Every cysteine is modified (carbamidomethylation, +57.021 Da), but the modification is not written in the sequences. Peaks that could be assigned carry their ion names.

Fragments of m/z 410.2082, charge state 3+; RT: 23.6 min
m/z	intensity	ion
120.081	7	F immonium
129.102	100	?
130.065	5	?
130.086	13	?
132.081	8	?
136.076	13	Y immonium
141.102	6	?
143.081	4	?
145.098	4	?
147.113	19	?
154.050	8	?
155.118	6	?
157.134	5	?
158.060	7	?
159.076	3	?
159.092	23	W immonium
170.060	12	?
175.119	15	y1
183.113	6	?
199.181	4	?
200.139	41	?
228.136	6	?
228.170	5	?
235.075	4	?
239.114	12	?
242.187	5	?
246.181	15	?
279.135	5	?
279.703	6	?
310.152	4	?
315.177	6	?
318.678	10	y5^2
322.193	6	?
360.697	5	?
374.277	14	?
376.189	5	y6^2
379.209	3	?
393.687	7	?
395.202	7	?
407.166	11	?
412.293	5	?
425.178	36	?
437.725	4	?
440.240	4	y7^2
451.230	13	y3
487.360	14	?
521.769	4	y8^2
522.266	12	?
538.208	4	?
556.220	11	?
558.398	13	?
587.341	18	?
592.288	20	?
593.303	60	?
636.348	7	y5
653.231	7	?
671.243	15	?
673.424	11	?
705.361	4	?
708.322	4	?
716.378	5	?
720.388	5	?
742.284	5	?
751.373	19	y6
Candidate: WYKN(deam)GKEFR (98%)
Mods: deamidation on N4
Formula: C58H81N15O15
Theoretical neutral mass: 1227.6037 Da
Explained intensity: 16%
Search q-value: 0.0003
Residues whose order the peaks leave open: G5-K6, E7-F8

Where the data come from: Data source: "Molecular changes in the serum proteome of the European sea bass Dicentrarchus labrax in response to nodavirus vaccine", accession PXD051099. Source species: Dicentrarchus labrax. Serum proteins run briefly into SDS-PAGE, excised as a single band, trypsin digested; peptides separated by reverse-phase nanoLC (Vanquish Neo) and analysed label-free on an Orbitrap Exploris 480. The sample: material: blood serum. Peptides were generated by digestion with trypsin. The data come from Orbitrap Exploris 480.